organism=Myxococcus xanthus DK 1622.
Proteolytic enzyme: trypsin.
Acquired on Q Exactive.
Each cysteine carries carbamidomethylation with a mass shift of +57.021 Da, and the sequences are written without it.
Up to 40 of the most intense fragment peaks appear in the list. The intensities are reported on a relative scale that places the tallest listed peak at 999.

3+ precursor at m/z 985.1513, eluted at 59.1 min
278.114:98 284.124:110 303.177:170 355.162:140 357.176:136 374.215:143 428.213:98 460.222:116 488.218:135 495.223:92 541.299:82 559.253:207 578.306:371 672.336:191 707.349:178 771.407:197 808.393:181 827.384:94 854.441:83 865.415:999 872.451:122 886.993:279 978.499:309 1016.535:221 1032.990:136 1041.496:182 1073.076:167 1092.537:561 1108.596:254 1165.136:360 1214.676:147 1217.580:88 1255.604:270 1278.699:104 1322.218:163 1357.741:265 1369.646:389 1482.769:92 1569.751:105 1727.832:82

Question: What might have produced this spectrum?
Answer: MADGLALVTPGEAGTSLNYNLGTEGFAGAR
ID confidence: high, 99%

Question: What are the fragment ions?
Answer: 303.177 y3+ +GAR, 374.215 y4+ +A, 578.306 y6+ +GF, 707.349 y7+ +E, 808.393 y8+ +T, 865.415 y9+ +G, 978.499 y10+ +L, 1092.537 y11+ +N, 1255.604 y12+ +Y, 1369.646 y13+ +N, 1569.751 y15+ +SL, 1727.832 y17+ +GT, 1041.496 y21++, 488.218 b5+, 559.253 b6+ +A, 672.336 b7+ +L, 771.407 b8+ +V, 872.451 b9+ +T, 1032.990 y21-NH3++, 854.441 b9-H2O+, 460.222 a5+, 278.114 int NY, 284.124 int PGE, 355.162 int PGEA, 357.176 int ADGL

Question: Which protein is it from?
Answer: Receptor family ligand-binding protein (MXAN_1262, Q1DCV4), residues 396 to 425.

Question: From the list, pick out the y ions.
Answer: y3, y4, y6, y7, y8, y9, y10, y11, y12, y13, y15, y17 and y21.

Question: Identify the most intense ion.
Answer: For m/z 865.415, the assignment is y9+: the last 9 residues (GTEGFAGAR), charge 1+.

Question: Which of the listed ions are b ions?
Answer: b5, b6, b7, b8 and b9.